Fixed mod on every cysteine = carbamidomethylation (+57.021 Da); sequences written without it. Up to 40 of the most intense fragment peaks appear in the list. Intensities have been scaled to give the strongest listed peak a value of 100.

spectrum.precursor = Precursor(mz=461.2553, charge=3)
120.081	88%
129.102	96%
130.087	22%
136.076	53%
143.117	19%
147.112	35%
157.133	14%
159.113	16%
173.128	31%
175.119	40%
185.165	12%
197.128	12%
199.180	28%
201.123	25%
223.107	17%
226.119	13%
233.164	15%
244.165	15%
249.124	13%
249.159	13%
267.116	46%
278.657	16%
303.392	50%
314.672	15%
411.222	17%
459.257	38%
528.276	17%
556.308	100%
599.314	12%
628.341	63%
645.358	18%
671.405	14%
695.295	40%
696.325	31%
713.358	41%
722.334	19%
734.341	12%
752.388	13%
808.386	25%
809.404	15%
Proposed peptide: KGNIDANIPPQSK - 0.99
Elemental formula: C59H100N18O20
Matched intensity: 35%
Bonds covered: 6 of 12
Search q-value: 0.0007
Source protein: peptidylprolyl isomerase (FKBP3, A0A2B4RSH9)
Location: 210-222
Taxon: Stylophora pistillata
Stretches of unproven order: K1-D5, P10-S12
Identified fragments:
147.112 → y1
459.257 → y4
556.308 → y5
278.657 → y5++
528.276 → b5
599.314 → b6
713.358 → b7
129.102 → y1-H2O
130.087 → y1-NH3
696.325 → b7-NH3

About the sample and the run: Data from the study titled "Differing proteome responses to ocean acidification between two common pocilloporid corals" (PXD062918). Source organism: Stylophora pistillata. Conditions of this sample: material: whole body tissue; treatment: seawater pCO2 ~480 ppm (control); time: 62 days; medium: seawater at 28 C; method: Q Exactive HF, label-free. Digestion protease: trypsin. The peptide ions were fragmented by HCD.